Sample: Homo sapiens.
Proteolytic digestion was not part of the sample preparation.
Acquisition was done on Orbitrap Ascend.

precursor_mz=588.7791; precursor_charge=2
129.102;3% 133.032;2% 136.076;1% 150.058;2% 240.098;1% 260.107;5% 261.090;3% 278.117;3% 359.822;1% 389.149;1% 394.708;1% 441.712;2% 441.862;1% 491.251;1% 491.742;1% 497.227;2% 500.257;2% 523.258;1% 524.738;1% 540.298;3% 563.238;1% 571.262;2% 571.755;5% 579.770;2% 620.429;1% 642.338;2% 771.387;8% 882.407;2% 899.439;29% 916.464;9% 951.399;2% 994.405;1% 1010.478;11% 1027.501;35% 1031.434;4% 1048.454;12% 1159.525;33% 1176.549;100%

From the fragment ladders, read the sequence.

With a charge of 2+, the precursor at m/z 588.7791 amounts to 1175.544 Da as a neutral molecule.

y ions: C-terminus first, starting mass water plus a proton (19.018):
y1 150.058: +131.040 = M
y2 278.117: +128.059 = Q
y(n) 951.399: +673.282 = an unresolved gap
y(n) 1048.454: +97.055 = P
From the last y ion to the whole peptide (MH+): 128.10 = K

For the b series, read from the N-terminus and start from a proton (1.007):
b(n) 642.338: +641.331 = an unresolved gap
b(n) 771.387: +129.049 = E
b(n) 899.439: +128.052 = Q
b(n) 1027.501: +128.062 = Q
Step from the last b ion to MH+ less water: 131.04 = M

The complement of y 951.399 lies 416.18 from b 642.338: an unresolved gap

Partial sequence: KP<416.18>EQQM.

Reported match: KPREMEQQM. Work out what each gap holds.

416.18 = REM (calculated 416.184)
Total: 1175.543 Da calculated, 1175.544 Da from the precursor.

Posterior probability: 99%
Fragment assignments: y1 at 150.058, y2-H2O at 260.107, y2-NH3 at 261.090, y2 at 278.117, y3-NH3 at 389.149, b7-NH3++ at 441.712, y8++ at 524.738, parent-H2O++ at 579.770, b5 at 642.338, b6 at 771.387, b7-NH3 at 882.407, b7 at 899.439, y7 at 951.399, b8-NH3 at 1010.478, b8 at 1027.501, y8-NH3 at 1031.434, y8 at 1048.454, parent at 1176.549